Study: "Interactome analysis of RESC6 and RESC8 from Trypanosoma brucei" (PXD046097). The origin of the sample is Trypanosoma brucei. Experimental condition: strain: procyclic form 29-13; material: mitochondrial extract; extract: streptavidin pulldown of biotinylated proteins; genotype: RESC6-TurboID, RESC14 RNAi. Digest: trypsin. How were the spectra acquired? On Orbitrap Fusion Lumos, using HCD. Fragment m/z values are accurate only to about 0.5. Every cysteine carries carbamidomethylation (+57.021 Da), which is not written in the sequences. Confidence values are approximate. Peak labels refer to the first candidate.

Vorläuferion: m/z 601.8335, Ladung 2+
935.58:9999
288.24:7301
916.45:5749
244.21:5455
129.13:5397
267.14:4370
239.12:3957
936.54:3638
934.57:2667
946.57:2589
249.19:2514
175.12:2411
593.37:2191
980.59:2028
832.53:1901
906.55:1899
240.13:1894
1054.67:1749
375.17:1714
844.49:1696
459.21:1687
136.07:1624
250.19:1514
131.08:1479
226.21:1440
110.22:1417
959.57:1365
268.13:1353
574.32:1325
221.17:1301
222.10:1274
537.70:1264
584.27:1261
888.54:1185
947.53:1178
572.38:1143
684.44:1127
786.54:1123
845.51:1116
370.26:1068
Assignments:
244.21 → y2
129.13 → y1-H2O
239.12 → b2-H2O
946.57 → y8
459.21 → y4
226.21 → y2-H2O
959.57 → b8
947.53 → y8 13C
572.38 → y5
786.54 → y7
Possible identities:
1. KKCDVISQPK (99%)
Modified residues: only the fixed ones
Formula: C51H91N15O16S
Mass error: +3.0 ppm
Intensity explained: 26%
Bonds covered: 5 of 9
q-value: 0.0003
Protein: Uncharacterized protein (Tb10.26.0630, Q389K6)
Order not shown by the fragments: D4-V5, S7-Q8, P9-K10